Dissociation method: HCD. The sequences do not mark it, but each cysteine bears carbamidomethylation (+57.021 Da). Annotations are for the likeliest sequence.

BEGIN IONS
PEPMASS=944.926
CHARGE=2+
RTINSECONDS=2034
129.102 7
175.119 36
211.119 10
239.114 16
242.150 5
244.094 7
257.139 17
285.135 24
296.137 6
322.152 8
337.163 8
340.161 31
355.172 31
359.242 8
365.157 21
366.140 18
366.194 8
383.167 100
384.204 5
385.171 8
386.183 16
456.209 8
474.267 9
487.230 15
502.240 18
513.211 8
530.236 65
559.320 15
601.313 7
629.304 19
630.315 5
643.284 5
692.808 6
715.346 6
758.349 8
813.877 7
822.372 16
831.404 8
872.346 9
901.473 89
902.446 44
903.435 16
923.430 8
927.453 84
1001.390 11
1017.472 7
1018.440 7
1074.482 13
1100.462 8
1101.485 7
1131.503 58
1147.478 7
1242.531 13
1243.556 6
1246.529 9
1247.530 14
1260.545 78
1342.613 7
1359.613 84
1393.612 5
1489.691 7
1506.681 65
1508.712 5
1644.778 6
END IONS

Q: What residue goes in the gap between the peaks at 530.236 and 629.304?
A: The two peaks differ by 99.068; this matches valine (V), residue mass 99.068.

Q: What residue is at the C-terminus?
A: That is leucine or isoleucine (L/I).

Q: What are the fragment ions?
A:
m/z 1074.482: y10
m/z 1131.503: y11
m/z 1260.545: y12
m/z 1359.613: y13
m/z 1506.681: y14
m/z 822.372: y15 2+
m/z 383.167: b3
m/z 530.236: b4
m/z 629.304: b5
m/z 758.349: b6
m/z 242.150: y2-H2O
m/z 1242.531: y12-H2O
m/z 365.157: b3-H2O
m/z 355.172: a3
m/z 502.240: a4
m/z 601.313: a5
m/z 211.119: internal-TH-CO
m/z 239.114: internal-TH
m/z 244.094: internal-DQ
m/z 257.139: internal-HF-CO
m/z 285.135: internal-HF
m/z 384.204: internal-HFV
m/z 386.183: internal-THF

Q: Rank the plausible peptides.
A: (carb)-TTHFVEGGDAGNREDQI 0.99

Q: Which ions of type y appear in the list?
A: y10, y11, y12, y13, y14 and y15.

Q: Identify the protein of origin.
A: Large ribosomal subunit protein uL30 (RPL7, P18124), residues 224 to 240.

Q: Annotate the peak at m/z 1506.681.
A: m/z 1506.681 is labelled y14, which refers to the last 14 residues (FVEGGDAGNREDQI), charge 1+.

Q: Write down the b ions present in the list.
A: b3, b4, b5 and b6.